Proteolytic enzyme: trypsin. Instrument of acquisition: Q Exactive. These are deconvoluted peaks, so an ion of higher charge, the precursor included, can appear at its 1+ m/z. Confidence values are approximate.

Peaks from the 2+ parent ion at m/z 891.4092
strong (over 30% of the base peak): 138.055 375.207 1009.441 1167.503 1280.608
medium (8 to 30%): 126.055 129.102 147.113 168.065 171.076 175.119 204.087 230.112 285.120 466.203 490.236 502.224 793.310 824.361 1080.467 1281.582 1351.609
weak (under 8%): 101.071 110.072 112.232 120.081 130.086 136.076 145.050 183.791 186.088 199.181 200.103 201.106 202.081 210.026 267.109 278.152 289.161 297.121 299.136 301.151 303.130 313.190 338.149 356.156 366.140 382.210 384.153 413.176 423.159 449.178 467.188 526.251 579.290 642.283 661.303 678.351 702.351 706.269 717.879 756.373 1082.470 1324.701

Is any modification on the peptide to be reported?
No modification to report.

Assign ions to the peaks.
[(147.113, "y1 +K"), (278.152, "y2 +M"), (375.207, "y3 +P"), (490.236, "y4 +D"), (824.361, "y7 +GNY"), (1009.441, "y9 +GQ"), (1080.467, "y10 +A"), (1167.503, "y11 +S"), (1280.608, "y12 +L"), (1351.609, "y13 +A"), (202.081, "b3 +GGS"), (303.130, "b4 +T"), (502.224, "b6 +QA"), (702.351, "b8 +LS"), (129.102, "y1-H2O"), (130.086, "y1-NH3"), (285.120, "b4-H2O"), (413.176, "b5-H2O"), (186.088, "internal GQ"), (200.103, "internal QA"), (230.112, "internal TQ"), (301.151, "internal TQA"), (101.071, "Q immonium"), (136.076, "Y immonium")]

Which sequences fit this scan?
GGSTQALSAGQGNYDPMK (almost certain)

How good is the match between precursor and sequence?
That is an error of -0.7 ppm, since the calculated m/z is 891.4098.

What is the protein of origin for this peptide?
Cytoplasmic dynein 2 heavy chain 1 (Tb11.02.0030, Q386R7), residues 4053 to 4070.

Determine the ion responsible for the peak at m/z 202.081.
The peak at m/z 202.081 is the ion b3, which here means the first 3 residues (GGS), charge 1+.

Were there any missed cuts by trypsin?
None present.